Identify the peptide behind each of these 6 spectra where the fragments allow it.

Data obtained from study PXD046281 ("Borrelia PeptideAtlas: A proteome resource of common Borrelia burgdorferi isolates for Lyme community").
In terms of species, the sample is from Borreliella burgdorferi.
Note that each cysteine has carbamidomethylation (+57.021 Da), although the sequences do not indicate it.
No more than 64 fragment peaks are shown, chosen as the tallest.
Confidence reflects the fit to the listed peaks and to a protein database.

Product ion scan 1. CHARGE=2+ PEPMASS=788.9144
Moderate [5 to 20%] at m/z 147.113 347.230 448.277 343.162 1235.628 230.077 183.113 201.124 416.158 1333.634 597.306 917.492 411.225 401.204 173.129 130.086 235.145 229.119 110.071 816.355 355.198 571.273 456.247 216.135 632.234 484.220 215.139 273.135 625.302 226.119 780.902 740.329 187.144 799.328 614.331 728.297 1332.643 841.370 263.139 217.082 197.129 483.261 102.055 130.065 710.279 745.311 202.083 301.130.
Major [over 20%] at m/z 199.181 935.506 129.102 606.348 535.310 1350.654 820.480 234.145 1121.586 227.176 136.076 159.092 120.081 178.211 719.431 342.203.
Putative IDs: unidentified

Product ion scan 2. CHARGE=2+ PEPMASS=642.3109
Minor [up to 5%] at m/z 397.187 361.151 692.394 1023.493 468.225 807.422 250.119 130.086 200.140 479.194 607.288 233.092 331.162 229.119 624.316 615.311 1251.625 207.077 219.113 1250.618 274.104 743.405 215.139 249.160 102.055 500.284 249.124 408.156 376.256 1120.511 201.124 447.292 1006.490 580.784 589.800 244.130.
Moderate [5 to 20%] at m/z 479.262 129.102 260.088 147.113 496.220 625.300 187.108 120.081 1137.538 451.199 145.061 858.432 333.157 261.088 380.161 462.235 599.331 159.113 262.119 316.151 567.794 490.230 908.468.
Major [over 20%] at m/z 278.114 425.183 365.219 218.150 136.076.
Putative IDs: unidentified

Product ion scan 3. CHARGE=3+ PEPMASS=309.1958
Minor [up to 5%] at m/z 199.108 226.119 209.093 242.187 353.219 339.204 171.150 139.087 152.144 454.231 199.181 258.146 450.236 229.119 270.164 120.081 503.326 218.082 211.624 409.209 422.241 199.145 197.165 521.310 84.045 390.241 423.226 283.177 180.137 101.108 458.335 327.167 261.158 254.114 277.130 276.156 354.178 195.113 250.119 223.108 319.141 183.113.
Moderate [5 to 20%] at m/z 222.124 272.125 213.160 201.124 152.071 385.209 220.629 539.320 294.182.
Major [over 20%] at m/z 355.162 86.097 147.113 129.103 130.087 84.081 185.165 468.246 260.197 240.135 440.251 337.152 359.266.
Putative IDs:
1) (pyro)-EKDLVVIK	very strong
Cleavages seen: 6 of 7
Annotated peaks: 147.113 [y1], 260.197 [y2], 359.266 [y3], 180.137 [y3++], 458.335 [y4], 240.135 [b2], 355.162 [b3], 468.246 [b4], 390.241 [b7++], 129.103 [y1-H2O], 130.087 [y1-NH3], 242.187 [y2-H2O], 222.124 [b2-H2O], 223.108 [b2-NH3], 337.152 [b3-H2O], 450.236 [b4-H2O], 84.045 [a1], 327.167 [a3], 440.251 [a4], 171.150 [int. VV-CO], 185.165 [int. LV-CO], 199.145 [int. VV], 201.124 [int. DL-CO], 213.160 [int. LV], 229.119 [int. DL], 84.081 [immonium K-NH3], 86.097 [immonium L/I], 101.108 [immonium K]

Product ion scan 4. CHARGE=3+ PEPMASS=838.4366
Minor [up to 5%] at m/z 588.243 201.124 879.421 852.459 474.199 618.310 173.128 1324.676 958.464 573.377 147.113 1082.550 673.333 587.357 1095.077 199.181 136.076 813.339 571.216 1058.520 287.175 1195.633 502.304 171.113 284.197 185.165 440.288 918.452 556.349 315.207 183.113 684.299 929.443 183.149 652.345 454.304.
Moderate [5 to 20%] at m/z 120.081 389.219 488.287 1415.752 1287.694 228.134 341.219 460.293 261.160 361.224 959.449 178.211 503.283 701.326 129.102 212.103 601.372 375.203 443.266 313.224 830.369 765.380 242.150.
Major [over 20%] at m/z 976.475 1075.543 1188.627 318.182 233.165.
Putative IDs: unidentified

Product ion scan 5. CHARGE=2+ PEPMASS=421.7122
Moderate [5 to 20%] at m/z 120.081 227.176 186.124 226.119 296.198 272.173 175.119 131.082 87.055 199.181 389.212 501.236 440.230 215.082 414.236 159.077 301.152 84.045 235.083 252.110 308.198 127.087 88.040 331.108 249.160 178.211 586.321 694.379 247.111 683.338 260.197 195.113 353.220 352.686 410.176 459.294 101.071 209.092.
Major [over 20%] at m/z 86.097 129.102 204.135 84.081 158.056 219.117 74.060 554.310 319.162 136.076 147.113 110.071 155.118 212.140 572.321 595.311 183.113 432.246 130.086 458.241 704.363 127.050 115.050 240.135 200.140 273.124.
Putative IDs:
1) M(ox)VYLN(deam)GK at M+1	very strong
Cleavages seen: 6 of 6
Annotated peaks: 147.113 [y1], 204.135 [y2], 319.162 [y3], 432.246 [y4], 595.311 [y5], 694.379 [y6], 247.111 [b2], 410.176 [b3], 129.102 [y1-H2O], 130.086 [y1-NH3], 186.124 [y2-H2O], 301.152 [y3-H2O], 414.236 [y4-H2O], 183.113 [b2-CH4SO], 219.117 [a2], 389.212 [parent-CH4SO++], 84.081 [immonium K-NH3], 86.097 [immonium L/I], 136.076 [immonium Y]

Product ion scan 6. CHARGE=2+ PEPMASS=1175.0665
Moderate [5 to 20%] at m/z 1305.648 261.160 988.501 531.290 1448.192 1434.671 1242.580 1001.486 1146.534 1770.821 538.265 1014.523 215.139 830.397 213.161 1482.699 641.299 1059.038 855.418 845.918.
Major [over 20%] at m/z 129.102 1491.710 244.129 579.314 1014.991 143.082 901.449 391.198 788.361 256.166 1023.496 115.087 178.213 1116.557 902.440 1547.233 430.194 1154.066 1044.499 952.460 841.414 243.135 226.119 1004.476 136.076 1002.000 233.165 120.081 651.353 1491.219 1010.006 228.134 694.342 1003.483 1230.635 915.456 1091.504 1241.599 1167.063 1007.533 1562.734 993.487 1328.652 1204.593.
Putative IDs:
1) (ac)-VLN(deam)SDSKQETLSYFDKFIGD	very strong
Cleavages seen: 11 of 19
Annotated peaks: 579.314 [y5], 694.342 [y6], 841.414 [y7], 1004.476 [y8], 1091.504 [y9], 1204.593 [y10], 1305.648 [y11], 1434.671 [y12], 1562.734 [y13], 845.918 [y14++], 915.456 [b8], 1044.499 [b9], 1770.821 [b15], 1023.496 [b17++], 1241.599 [b11-NH3], 1328.652 [b12-NH3], 1491.710 [b13-NH3], 1014.991 [b17-NH3++], 391.198 [int. FDK], 538.265 [int. FDKF], 120.081 [immonium F], 136.076 [immonium Y]